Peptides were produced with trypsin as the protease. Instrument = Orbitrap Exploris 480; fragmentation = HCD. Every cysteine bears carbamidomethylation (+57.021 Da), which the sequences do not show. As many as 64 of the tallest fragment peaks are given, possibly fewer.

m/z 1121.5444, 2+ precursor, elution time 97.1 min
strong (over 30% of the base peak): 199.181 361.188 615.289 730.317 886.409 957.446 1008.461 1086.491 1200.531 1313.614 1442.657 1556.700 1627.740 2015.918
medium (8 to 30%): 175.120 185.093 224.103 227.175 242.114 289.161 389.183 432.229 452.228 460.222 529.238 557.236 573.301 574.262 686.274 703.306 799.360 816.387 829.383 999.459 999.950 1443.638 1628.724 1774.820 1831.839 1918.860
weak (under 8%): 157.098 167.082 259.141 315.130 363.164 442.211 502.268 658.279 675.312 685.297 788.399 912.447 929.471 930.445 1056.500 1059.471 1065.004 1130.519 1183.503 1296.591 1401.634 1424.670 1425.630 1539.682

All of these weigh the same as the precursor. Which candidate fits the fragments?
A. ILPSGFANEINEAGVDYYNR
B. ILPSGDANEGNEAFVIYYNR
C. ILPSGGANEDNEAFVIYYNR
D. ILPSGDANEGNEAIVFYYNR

A, ILPSGFANEINEAGVDYYNR.

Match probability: 99%
Ion assignments: GV internal at 157.10, PS-H2O internal at 167.08, y1 at 175.12, PS internal at 185.09, a2 at 199.18, PSG-H2O internal at 224.10, b2 at 227.18, PSG internal at 242.11, y2 at 289.16, ANE internal at 315.13, PSGF internal at 389.18, y3 at 452.23, PSGFA internal at 460.22, PSGFAN internal at 574.26, y4 at 615.29, y5 at 730.32, y6 at 829.38, y7 at 886.41, b9-NH3 at 912.45, b9 at 929.47, y8 at 957.45, y18-H2O++ at 999.46, y18-NH3++ at 999.95, y18++ at 1008.46, y19-NH3++ at 1056.50, y19++ at 1065.00, y9 at 1086.49, y10-NH3 at 1183.50, y10 at 1200.53, y11-NH3 at 1296.59, y11 at 1313.61, y12-NH3 at 1425.63, y12 at 1442.66, y13-NH3 at 1539.68, y13 at 1556.70, y14 at 1627.74, y15 at 1774.82, y16 at 1831.84, y17 at 1918.86, y18 at 2015.92